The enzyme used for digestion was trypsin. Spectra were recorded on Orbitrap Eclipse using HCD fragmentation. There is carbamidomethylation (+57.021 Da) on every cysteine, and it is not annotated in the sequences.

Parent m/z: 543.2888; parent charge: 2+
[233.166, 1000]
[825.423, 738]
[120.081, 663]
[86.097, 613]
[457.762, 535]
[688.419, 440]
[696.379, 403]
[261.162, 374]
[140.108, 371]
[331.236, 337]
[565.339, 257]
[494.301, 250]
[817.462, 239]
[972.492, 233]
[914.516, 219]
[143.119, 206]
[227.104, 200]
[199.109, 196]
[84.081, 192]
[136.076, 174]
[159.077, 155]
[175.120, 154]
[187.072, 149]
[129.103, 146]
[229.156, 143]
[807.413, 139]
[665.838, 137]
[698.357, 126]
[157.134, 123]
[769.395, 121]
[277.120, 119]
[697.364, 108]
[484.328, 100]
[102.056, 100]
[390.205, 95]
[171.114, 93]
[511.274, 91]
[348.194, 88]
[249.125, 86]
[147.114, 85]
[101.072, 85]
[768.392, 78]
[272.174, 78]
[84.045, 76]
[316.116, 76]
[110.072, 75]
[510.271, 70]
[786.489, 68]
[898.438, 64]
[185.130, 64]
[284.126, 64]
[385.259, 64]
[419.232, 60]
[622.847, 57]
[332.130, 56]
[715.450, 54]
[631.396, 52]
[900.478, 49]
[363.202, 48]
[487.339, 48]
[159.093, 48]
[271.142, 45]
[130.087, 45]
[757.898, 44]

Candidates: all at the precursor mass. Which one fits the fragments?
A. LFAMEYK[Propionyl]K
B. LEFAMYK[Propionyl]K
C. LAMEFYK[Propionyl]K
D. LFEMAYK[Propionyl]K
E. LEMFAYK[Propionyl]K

Pick D, LFEMAYK[Propionyl]K. Tally of matched b and y ions: 6 for A, 6 for B, 5 for C, 9 for D and 5 for E.

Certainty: 0.90
Ion assignments: 147.114 (y(1)) | 331.236 (y(2)) | 494.301 (y(3)) | 565.339 (y(4)) | 696.379 (y(5)) | 825.423 (y(6)) | 972.492 (y(7)) | 261.162 (b(2)) | 390.205 (b(3)) | 129.103 (y(1)-H2O) | 130.087 (y(1)-NH3) | 807.413 (y(6)-H2O) | 233.166 (a(2)) | 249.125 (int. FE-CO) | 277.120 (int. FE) | 332.130 (int. EMA) | 348.194 (int. YK[Propionyl]) | 419.232 (int. AYK[Propionyl]) | 84.045 (Imm-E-H2O) | 84.081 (Imm-K-NH3) | 86.097 (Imm-L/I) | 102.056 (Imm-E) | 120.081 (Imm-F) | 136.076 (Imm-Y)